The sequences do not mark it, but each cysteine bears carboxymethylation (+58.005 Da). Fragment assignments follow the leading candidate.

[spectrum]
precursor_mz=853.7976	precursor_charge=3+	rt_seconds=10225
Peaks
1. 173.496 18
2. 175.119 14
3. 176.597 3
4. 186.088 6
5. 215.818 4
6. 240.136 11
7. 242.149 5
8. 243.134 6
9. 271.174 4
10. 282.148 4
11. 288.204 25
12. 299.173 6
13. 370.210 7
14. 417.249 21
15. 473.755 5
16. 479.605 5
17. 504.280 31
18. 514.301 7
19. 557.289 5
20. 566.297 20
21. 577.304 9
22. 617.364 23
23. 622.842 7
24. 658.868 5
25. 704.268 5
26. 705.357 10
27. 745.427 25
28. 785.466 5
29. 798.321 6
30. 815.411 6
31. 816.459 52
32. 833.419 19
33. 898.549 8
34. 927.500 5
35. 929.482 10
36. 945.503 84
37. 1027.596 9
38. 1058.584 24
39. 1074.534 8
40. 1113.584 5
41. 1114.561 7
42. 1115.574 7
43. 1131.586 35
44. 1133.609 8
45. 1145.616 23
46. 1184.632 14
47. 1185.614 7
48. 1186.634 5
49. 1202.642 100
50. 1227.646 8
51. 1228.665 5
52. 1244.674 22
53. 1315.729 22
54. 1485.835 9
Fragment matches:
175.119  y1
186.088  int. QG
242.149  int. QL
243.134  int. IE
271.174  y2-NH3
288.204  y2
299.173  int. IQG
370.210  int. QLQ
417.249  y3
504.280  y4
577.304  b5
617.364  y5
705.357  b6
745.427  y6
815.411  b7-H2O
816.459  y7
833.419  b7
927.500  y8-H2O
929.482  b8-NH3
945.503  y8
1058.584  y9
1113.584  b10-H2O
1114.561  b10-NH3
1131.586  b10
1145.616  y10
1184.632  y11-H2O
1185.614  y11-NH3
1202.642  y11
1227.646  b11-NH3
1244.674  b11
1315.729  y12
1485.835  y14
Sequence: YATQLQQIQGLIGSIEAQLSELR
Est. probability: 99%
Mods: none
Chemical formula: C112H187N31O37
Intensity explained: 80%

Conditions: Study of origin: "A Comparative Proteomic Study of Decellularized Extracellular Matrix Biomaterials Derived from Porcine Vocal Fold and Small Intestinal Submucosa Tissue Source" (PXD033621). Organism: Sus scrofa. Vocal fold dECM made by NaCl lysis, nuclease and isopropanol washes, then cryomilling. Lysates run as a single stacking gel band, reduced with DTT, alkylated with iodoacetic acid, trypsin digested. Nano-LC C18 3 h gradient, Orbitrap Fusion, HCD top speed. Sample conditions: material: vocal fold; treatment: decellularized. Protease for the digest: trypsin. The measurements were made on Orbitrap Fusion.